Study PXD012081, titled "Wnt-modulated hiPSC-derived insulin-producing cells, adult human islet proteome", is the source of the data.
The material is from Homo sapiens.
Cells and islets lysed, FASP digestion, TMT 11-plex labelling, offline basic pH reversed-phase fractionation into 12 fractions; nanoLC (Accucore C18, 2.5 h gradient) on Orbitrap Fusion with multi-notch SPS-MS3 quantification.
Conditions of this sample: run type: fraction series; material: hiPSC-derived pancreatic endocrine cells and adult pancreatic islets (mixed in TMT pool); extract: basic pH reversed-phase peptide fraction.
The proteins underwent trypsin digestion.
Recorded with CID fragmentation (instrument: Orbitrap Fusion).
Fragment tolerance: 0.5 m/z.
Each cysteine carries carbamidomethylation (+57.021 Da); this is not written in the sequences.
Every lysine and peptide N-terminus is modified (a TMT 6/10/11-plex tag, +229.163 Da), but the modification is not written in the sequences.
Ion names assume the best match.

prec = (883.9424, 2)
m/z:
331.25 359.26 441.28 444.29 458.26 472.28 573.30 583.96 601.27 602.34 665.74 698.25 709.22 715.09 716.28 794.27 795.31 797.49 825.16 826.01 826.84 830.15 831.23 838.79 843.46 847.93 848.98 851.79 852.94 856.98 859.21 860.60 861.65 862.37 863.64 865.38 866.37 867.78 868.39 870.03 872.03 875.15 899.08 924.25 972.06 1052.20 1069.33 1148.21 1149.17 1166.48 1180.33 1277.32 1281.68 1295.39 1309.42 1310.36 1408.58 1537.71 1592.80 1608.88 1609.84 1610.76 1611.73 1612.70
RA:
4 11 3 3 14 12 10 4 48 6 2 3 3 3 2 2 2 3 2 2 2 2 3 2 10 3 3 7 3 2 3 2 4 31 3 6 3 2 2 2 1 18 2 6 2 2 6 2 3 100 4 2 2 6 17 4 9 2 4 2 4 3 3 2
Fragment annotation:
m/z 458.26: y4
m/z 715.09: y6 +QE
m/z 843.46: y7 +Q
m/z 1069.33: y9 +PE
m/z 1166.48: y10 +P
m/z 583.96: y10(2+)
m/z 1295.39: y11 +E
m/z 1408.58: y12 +L
m/z 359.26: b1 +E
m/z 472.28: b2 +L
m/z 601.27: b3 +E
m/z 795.31: b5 +PP
m/z 924.25: b6 +E
m/z 1309.42: b9 +QQE
m/z 1592.80: b12 +PGE
m/z 441.28: y4-NH3
m/z 331.25: a1
m/z 444.29: a2
m/z 573.30: a3
m/z 875.15: precursor-H2O(2+)
m/z 602.34: b3 iso1
m/z 1310.36: b9 iso1
ID: ELEPPEQQEPGER (99%)
Mods: only the fixed ones; Molecular formula: C72[13C]4H120N19[15N]O28; Bonds covered: 9 of 12; From protein: Integrin alpha-7 (ITGA7, Q13683); Location: 959-971; Organism: Homo sapiens; Precursor neutral mass: 1765.870 Da; Order not shown by the fragments: Q8-E9, P10-E12